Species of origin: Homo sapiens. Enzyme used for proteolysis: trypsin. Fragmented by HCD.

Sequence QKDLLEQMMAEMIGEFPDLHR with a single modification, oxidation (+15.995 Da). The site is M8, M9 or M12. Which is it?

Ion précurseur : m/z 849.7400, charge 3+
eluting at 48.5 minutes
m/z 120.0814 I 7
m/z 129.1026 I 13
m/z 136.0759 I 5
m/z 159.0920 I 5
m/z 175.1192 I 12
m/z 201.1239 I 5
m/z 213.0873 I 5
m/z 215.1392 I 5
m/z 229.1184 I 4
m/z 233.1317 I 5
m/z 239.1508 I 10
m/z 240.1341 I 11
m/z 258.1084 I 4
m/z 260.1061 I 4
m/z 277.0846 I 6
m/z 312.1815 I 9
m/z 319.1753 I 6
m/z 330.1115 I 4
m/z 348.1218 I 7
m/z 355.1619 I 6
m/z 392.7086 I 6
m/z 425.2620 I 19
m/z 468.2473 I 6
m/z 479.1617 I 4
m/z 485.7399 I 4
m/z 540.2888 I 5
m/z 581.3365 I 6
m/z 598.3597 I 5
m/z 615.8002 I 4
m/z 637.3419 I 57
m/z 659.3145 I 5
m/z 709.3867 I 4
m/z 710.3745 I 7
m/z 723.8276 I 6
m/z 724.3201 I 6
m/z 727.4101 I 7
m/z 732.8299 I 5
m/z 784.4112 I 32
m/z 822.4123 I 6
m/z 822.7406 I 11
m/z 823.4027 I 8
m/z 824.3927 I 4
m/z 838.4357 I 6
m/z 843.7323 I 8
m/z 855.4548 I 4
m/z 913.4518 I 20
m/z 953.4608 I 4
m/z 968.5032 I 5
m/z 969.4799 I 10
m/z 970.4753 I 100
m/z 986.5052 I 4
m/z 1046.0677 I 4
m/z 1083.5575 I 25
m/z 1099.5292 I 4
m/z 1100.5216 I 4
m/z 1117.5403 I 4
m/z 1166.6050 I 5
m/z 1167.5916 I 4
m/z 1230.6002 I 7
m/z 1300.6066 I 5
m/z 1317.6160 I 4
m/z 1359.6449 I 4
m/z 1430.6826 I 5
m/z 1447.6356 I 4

Take b11^2 at 659.3145, y10 at 1230.6002 and y12 at 1430.6826: this evidence fits M12 and not M9. A fit to b11^2 at 659.3145, y10 at 1230.6002 and y12 at 1430.6826 is obtained with M12 and not with M8. Modified at M12: QKDLLEQMMAEM(ox)IGEFPDLHR.

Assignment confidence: 99%
Matched peaks:
ion	m/z
y8	970.4753
y5	637.3419
y6	784.4112
y9	1083.5575
y7	913.4518
y3	425.2620
y1	175.1192
b2-NH3	240.1341
b2-H2O	239.1508
b8-NH3	969.4799
y2	312.1815
prec-H2O^3	843.7323
y10	1230.6002
b6-NH3	710.3745
Imm-F	120.0814
internal AEM(ox)	348.1218
y5^2	319.1753
y6^2	392.7086
b4-NH3	468.2473
b5-NH3	581.3365
b3-NH3	355.1619
b7-NH3	838.4357
b12-NH3^2	724.3201
b12-H2O^2	723.8276
internal EM(ox)	277.0846
internal PD	213.0873
y4	540.2888
b11^2	659.3145
b5	598.3597
b11-NH3	1300.6066
b12^2	732.8299
internal DL-CO	201.1239
y12	1430.6826
b9-NH3	1100.5216
internal QM	260.1061
internal MAEM(ox)	479.1617
b6-H2O	709.3867
y11	1359.6449
b11	1317.6160
y8-NH3	953.4608
y10^2	615.8002
b8	986.5052
internal EQ	258.1084
internal AEM(ox)-H2O	330.1115
b12-NH3	1447.6356
internal DL	229.1184
b9	1117.5403
y8^2	485.7399
b7	855.4548
b9-H2O	1099.5292